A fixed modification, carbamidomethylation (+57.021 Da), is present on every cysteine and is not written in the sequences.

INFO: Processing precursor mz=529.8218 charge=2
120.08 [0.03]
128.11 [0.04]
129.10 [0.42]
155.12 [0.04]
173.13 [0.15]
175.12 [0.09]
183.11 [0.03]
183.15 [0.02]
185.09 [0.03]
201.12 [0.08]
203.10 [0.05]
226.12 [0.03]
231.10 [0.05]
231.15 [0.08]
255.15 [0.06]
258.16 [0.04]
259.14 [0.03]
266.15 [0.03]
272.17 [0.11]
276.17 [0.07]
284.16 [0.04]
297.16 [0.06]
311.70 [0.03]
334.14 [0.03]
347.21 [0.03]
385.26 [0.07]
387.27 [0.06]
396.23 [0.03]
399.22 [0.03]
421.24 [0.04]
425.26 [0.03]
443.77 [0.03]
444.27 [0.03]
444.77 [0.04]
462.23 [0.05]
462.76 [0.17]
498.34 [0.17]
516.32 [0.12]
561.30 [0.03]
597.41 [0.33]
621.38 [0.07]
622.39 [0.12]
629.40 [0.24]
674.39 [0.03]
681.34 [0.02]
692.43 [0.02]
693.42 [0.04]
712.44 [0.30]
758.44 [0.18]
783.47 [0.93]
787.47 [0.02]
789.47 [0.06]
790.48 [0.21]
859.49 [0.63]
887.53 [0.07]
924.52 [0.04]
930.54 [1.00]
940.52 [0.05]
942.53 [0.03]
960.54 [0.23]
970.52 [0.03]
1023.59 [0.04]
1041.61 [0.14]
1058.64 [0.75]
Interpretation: KFADVIIPR
How sure: confident
Modifications: none | Monoisotopic mass: 1057.6284 Da | Precursor error: +0.6 ppm | Matched intensity: 51% | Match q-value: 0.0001
Annotation: y8 930.54 | y7 783.47 | parent 1058.64 | y5 597.41 | y6 712.44 | y4 498.34 | y2 272.17 | y1 175.12 | b2 276.17 | y3 385.26 | y2-NH3 255.15 | b4 462.23 | b2-H2O 258.16 | F immonium 120.08 | b2-NH3 259.14 | b3 347.21 | ADVI internal 399.22 | FAD internal 334.14 | b5 561.30 | b6 674.39 | b7 787.47

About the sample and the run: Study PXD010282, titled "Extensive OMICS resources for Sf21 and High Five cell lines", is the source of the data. Species listed for the study: Spodoptera frugiperda and Trichoplusia ni. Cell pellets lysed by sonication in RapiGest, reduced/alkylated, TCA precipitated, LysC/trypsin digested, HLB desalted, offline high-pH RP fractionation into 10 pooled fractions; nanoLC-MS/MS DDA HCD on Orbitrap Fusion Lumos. Sample conditions: strain: High Five; material: cells; extract: tryptic peptides, high pH reversed-phase prefractionated; method: MaxQuant Andromeda peak list, HCD FTMS. For digestion, trypsin was used. These are deconvoluted peaks, so an ion of higher charge, the precursor included, can appear at its 1+ m/z.